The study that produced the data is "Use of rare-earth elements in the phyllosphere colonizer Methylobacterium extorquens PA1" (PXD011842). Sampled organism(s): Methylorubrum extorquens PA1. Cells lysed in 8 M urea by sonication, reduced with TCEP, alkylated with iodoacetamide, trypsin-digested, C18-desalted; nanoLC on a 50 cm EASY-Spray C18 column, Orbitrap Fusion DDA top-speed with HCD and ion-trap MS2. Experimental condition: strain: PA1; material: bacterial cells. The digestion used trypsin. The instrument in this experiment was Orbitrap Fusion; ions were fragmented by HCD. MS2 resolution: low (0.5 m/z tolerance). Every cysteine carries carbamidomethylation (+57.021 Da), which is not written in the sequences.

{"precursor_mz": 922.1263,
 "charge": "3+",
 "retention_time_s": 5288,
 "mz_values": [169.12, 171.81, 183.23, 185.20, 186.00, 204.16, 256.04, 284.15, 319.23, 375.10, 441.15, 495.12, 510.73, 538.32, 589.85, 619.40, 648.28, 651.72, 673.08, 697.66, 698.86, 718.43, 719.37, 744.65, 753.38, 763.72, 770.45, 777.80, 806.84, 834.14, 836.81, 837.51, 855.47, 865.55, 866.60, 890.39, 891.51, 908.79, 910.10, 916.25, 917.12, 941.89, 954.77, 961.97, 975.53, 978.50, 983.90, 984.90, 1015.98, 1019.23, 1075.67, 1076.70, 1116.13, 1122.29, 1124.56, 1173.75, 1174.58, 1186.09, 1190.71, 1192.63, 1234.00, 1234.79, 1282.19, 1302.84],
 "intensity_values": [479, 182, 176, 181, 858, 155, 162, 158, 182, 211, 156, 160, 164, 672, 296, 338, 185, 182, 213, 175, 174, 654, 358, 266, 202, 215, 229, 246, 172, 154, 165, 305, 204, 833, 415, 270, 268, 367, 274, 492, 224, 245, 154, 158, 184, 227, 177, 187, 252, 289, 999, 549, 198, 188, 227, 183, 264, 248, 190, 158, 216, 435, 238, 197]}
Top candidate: GQLGLNGHLPWEGNTDPLFVEDVTR
P(correct): 99%
Not ruled out: none found
Mods: none | Mass error: -1.7 ppm | Share of listed intensity explained: 38% | Backbone bonds with an ion: 9 of 24 | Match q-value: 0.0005 | Protein: Diacylglycerol kinase (dmrA, A0A1S1P1D0) | Position in protein: 14-38 | Species: Methylorubrum extorquens | Neutral mass: 2763.357 Da | Residues the ladder does not order: G1-L3, G4-W11, G13-T15, E21-R25
What each peak is:
- 169.12: b2-NH3+
- 538.32: y9++
- 619.40: y5+
- 718.43: y6+
- 719.37: y6+ isotope
- 865.55: y7+
- 866.60: y7+ isotope
- 916.25: p-H2O+++
- 978.50: y8+
- 1075.67: y9+
- 1076.70: y9+ isotope
- 1173.75: b11+
- 1190.71: y10+
- 1234.00: y22++
- 1302.84: b12+